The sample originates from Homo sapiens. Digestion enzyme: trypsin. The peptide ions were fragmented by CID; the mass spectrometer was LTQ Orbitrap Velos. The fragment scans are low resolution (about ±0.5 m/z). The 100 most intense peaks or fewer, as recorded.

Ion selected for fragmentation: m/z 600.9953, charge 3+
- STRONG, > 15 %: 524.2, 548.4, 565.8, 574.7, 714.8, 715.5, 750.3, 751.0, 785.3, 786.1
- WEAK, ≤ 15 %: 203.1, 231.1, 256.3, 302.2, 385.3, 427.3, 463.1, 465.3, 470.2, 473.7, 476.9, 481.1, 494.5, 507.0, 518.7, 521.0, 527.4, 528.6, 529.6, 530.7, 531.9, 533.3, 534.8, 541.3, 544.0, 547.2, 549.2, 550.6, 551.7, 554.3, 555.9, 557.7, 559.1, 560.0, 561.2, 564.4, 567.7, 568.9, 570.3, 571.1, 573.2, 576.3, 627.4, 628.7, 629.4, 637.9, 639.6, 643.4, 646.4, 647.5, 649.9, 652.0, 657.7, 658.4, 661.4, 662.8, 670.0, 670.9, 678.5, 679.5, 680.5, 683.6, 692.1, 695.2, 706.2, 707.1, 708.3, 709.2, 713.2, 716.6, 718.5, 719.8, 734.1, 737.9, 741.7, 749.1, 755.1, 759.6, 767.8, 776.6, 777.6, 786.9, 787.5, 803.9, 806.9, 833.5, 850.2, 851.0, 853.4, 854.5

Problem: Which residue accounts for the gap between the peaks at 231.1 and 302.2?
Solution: The peaks are 71.1 apart, matching alanine (A) with residue mass 71.0.

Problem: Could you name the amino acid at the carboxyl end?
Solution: Residue: lysine (K).

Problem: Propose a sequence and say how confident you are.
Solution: TEAAATTR[+10.0083]K[+8.0142]PESNAVTK[+8.0142], confident, 99%

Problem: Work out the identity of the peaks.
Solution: 231.1: b2+; 302.2: b3+; 627.4: y6+; 679.5: y12++ or b13-H2O++; 714.8: y13++; 750.3: y14++; 786.1: y15++; 853.4: y8+; 854.5: y8+ 13C

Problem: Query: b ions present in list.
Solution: b2 and b3.

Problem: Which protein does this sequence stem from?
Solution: Microtubule-associated protein 4 (MAP4, P27816), residues 960 to 976.